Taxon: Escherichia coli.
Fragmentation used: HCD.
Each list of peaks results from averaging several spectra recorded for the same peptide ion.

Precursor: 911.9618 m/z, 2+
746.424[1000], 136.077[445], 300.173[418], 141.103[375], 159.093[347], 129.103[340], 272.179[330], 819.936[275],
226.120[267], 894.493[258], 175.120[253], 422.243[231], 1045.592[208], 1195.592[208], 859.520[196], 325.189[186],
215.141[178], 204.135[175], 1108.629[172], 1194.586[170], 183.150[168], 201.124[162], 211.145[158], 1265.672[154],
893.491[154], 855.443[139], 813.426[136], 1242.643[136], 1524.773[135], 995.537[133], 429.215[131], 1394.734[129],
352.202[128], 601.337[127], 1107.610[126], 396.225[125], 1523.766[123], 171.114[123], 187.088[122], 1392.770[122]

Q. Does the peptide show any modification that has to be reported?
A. No, there is none to report.

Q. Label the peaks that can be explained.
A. 204.135 = y2 +GK, 422.243 = y4 +AF, 746.424 = y7 +PQV, 859.520 = y8 +L, 1045.592 = y9 +W, 1265.672 = y11 +GY, 1394.734 = y12 +E, 1523.766 = y13 +E, 300.173 = b2 +LW, 429.215 = b3 +E, 129.103 = y1-H2O, 272.179 = a2, 171.114 = int VA, 183.150 = int LP-CO, 211.145 = int LP, 226.120 = int PQ, 325.189 = int PQV, 396.225 = int PQVA, 136.077 = immonium Y, 159.093 = immonium W, 1524.773 = y13 isotope

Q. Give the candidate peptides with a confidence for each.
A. LWEEGYWLPQVAFGK
Chance of being right: 99%
Other possibilities: none

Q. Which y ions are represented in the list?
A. y2, y4, y7, y8, y9, y11, y12 and y13.